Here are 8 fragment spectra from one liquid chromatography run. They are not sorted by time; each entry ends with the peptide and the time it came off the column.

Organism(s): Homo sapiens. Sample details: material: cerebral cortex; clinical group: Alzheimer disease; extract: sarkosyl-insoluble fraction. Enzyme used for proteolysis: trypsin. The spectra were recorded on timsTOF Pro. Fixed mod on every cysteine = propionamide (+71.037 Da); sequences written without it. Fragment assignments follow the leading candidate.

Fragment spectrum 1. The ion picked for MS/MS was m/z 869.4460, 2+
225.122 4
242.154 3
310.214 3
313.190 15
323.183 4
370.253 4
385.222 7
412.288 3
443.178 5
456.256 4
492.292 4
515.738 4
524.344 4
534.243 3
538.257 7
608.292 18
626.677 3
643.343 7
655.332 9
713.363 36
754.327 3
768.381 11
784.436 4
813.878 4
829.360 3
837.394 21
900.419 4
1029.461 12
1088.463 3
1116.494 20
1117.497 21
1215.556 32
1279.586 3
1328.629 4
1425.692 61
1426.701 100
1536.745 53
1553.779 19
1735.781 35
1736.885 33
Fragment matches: 385.222 -> y3 | 456.256 -> y4 | 900.419 -> y7 | 1029.461 -> y8 | 1116.494 -> y9 | 1215.556 -> y10 | 608.292 -> y10(2+) | 1328.629 -> y11 | 1425.692 -> y12 | 713.363 -> y12(2+) | 1553.779 -> y13 | 313.190 -> b3 | 1536.745 -> y13-17 | 768.381 -> y13-18(2+) | 310.214 -> int PIV | 655.332 -> int PIVSEE | 1117.497 -> y9 13C | 1426.701 -> y12 13C
Putative peptide: ALQPIVSEEEWAHTK
Confidence in the match: 99%
RT (min): 52.5

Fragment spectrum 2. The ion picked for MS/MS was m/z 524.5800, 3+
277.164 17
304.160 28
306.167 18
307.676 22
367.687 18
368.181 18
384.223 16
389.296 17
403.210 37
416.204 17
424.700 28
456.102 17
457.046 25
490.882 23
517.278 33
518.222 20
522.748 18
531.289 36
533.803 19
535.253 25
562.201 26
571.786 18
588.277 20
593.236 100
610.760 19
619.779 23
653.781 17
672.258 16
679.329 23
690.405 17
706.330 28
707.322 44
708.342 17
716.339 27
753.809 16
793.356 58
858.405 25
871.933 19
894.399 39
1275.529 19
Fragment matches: 304.160 -> y2 | 593.236 -> y4 | 706.330 -> y5 | 793.356 -> y6 | 894.399 -> y7 | 1275.529 -> y10 | 384.223 -> b4 | 531.289 -> b5 | 424.700 -> b8-18(2+)
Putative peptide: KPASFM(ox)TSICDER
Confidence in the match: 99%
RT (min): 27.6

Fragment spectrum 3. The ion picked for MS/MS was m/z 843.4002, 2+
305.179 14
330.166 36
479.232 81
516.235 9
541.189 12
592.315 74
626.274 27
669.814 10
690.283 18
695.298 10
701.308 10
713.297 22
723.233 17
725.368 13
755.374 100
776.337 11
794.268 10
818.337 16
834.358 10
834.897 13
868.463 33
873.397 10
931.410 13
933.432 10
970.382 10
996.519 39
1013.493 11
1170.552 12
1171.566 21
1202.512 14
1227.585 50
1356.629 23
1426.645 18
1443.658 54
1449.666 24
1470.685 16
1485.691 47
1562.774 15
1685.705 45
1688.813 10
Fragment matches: 305.179 -> y3 | 479.232 -> y4 | 592.315 -> y5 | 755.374 -> y6 | 868.463 -> y7 | 996.519 -> y8 | 1170.552 -> y9 | 1227.585 -> y10 | 1356.629 -> y11 | 1485.691 -> y12 | 330.166 -> b3 | 516.235 -> b5 | 690.283 -> b6 | 818.337 -> b7 | 931.410 -> b8 | 669.814 -> y11-18(2+) | 834.897 -> prec-17(2+)
Putative peptide: SLEEGCQIYLCGTK
Confidence in the match: 99%
RT (min): 50.6

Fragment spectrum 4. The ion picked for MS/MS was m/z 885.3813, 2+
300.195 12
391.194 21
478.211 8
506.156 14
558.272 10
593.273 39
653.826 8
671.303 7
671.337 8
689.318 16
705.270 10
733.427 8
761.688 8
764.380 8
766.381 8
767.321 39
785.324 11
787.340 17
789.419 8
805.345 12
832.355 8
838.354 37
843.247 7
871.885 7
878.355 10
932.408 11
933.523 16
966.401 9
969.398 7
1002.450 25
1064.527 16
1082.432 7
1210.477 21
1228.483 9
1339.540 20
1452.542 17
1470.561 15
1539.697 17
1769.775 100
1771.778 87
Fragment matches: 391.194 -> y3 | 593.273 -> y5 | 767.321 -> y6 | 838.354 -> y7 | 966.401 -> y8 | 1210.477 -> y10 | 1339.540 -> y11 | 1470.561 -> y12 | 785.324 -> y13(2+) | 300.195 -> b3 | 689.318 -> b6 | 932.408 -> b8 | 1452.542 -> y12-18 | 671.303 -> b6-18
Putative peptide: LSVMEEDQACAMESR
Confidence in the match: 99%
RT (min): 47.0

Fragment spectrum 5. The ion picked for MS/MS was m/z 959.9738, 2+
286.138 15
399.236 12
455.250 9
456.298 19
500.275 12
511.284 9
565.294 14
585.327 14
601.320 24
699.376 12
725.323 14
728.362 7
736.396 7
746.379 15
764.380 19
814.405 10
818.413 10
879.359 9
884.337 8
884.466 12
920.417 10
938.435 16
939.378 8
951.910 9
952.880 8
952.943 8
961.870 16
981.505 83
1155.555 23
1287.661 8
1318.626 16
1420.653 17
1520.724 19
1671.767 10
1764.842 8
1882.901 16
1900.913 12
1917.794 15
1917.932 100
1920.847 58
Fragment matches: 456.298 -> y4 | 585.327 -> y5 | 699.376 -> y6 | 884.466 -> y8 | 981.505 -> y9 | 1155.555 -> y10 | 1318.626 -> y11 | 1520.724 -> y13 | 286.138 -> b3 | 500.275 -> b5 | 601.320 -> b6 | 764.380 -> b7 | 938.435 -> b8 | 746.379 -> b7-18 | 920.417 -> b8-18
Putative peptide: GEVITTYCPANNEPIAR
Confidence in the match: 99%
RT (min): 52.7

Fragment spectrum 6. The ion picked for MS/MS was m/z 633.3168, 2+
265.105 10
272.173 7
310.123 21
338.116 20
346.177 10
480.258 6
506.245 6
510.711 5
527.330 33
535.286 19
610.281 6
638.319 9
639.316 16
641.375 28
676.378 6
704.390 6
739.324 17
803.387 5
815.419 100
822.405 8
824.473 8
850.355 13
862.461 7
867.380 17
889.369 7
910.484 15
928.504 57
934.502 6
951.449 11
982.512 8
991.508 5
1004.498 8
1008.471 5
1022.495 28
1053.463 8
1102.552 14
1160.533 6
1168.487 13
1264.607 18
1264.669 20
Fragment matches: 527.330 -> y5 | 641.375 -> y6 | 815.419 -> y7 | 928.504 -> y8 | 1102.552 -> y9 | 338.116 -> b2 | 310.123 -> a2
Putative peptide: YCICNPGVVR
Confidence in the match: 99%
RT (min): 40.8

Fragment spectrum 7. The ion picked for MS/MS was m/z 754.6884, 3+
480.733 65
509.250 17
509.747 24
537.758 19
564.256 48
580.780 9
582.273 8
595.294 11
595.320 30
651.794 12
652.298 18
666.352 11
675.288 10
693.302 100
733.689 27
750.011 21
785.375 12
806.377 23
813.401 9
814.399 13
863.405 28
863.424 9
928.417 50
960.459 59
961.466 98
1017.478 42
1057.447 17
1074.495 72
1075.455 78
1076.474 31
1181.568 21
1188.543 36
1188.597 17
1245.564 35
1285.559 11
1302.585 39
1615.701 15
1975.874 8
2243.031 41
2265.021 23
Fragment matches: 564.256 -> y4 | 693.302 -> y5 | 806.377 -> y6 | 863.405 -> y7 | 960.459 -> y8 | 480.733 -> y8(2+) | 1017.478 -> y9 | 509.250 -> y9(2+) | 1074.495 -> y10 | 537.758 -> y10(2+) | 595.320 -> b6 | 666.352 -> b7 | 813.401 -> b8 | 928.417 -> b9 | 1075.455 -> b10 | 1188.543 -> b11 | 1245.564 -> b12 | 1302.585 -> b13 | 651.794 -> b13(2+) | 785.375 -> b16(2+) | 675.288 -> y5-18 | 1057.447 -> b10-18 | 1181.568 -> b12-64 | 652.298 -> b13(2+) 13C
Putative peptide: TAIHTAAM(ox)DM(ox)LGGPGIESQCR
Confidence in the match: 99%
RT (min): 38.4

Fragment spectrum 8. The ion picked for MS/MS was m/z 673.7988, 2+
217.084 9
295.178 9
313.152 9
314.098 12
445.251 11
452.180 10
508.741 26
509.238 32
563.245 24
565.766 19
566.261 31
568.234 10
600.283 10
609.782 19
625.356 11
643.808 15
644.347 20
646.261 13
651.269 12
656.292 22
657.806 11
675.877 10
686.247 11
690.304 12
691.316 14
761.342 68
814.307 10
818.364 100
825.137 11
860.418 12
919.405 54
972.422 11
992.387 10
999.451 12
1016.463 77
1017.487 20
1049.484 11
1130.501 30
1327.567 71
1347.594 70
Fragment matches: 563.245 -> y5 | 761.342 -> y7 | 818.364 -> y8 | 919.405 -> y9 | 1016.463 -> y10 | 508.741 -> y10(2+) | 1130.501 -> y11 | 565.766 -> y11(2+) | 217.084 -> b2 | 999.451 -> y10-17 | 314.098 -> b3-17 | 568.234 -> b6-18 | 313.152 -> int NPT | 509.238 -> y10(2+) 13C
Putative peptide: SENPTGPTEGSDR
Confidence in the match: 99%
RT (min): 3.1